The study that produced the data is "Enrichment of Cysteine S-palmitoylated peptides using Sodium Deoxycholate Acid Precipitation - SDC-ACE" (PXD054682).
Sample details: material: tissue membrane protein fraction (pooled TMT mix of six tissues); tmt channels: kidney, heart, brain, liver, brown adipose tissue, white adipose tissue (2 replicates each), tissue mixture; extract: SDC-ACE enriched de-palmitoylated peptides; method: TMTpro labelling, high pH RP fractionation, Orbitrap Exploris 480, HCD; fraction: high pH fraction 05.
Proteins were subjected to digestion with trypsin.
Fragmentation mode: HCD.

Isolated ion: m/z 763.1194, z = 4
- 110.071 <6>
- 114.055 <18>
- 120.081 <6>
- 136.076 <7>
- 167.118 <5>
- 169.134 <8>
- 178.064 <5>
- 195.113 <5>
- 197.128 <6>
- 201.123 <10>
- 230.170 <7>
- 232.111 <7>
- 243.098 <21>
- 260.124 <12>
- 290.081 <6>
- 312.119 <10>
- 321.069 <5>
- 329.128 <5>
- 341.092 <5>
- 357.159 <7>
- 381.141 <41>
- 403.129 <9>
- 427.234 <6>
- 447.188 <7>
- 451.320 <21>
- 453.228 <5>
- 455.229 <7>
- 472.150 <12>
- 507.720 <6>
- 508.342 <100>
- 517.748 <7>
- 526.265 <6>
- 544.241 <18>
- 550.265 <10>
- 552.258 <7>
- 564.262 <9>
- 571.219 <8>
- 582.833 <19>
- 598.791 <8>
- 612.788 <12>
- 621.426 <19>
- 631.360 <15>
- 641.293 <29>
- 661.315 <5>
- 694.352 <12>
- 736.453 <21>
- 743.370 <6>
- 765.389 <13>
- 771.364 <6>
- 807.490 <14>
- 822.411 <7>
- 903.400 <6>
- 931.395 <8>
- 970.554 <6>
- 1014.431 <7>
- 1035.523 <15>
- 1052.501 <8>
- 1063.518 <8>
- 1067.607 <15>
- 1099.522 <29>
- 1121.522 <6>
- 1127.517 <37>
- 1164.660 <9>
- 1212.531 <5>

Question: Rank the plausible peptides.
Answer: [Acetyl]-AEC[Carbamidomethyl]C[Carbamidomethyl]VPVC[Carbamidomethyl]PRPM[Oxidation]C[Carbamidomethyl]IPPPYADLGK[TMTpro] [0.98]

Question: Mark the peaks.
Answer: [(114.055, "b1"), (136.076, "imm Y"), (243.098, "b2"), (357.159, "int. C[Carbamidomethyl]VP"), (403.129, "b3"), (447.188, "int. PYAD"), (451.320, "y1"), (455.229, "int. PPPY"), (508.342, "y2"), (526.265, "int. PPPYA"), (544.241, "int. PPYAD"), (582.833, "y8^2"), (621.426, "y3"), (631.360, "y9^2"), (641.293, "int. PPPYAD"), (736.453, "y4"), (771.364, "int. PRPM[Oxidation]C[Carbamidomethyl]I"), (807.490, "y5"), (970.554, "y6"), (1067.607, "y7"), (1164.660, "y8")]